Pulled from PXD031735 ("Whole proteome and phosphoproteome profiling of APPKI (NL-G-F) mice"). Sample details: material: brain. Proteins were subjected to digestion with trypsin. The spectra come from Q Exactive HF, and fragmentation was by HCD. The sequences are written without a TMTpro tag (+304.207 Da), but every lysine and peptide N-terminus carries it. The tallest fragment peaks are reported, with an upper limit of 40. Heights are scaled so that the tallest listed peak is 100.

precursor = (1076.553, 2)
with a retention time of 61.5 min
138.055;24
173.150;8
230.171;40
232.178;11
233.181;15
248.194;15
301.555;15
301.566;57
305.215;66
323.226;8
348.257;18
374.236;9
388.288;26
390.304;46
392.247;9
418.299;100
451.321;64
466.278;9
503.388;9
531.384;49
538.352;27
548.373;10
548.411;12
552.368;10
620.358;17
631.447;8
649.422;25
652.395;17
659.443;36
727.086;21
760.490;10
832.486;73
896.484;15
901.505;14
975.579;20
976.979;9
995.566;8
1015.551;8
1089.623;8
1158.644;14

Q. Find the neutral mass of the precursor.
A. 2151.091 Da, calculated as (m/z − 1.00728) × 2.

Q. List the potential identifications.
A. LLQTTNNS(ph)PM(ox)NSK - 0.99

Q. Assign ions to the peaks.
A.
305.215 intact tag
390.304 a1
418.299 b1
451.321 y1
503.388 a2
531.384 b2
538.352 y2
631.447 a3
652.395 y3
659.443 b3
760.490 b4
832.486 y5-CH4SO
896.484 y5
975.579 b6
1089.623 b7
1158.644 b8-H3PO4

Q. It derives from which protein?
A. GTP-binding protein 1 (Gtpbp1, O08582), residues 573 to 585.

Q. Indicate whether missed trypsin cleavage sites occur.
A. No, none.

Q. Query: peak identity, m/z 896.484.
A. m/z 896.484, ion y5, the last 5 residues (PMNSK), charge 1+.

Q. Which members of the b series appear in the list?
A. b1, b2, b3, b4, b6 and b7.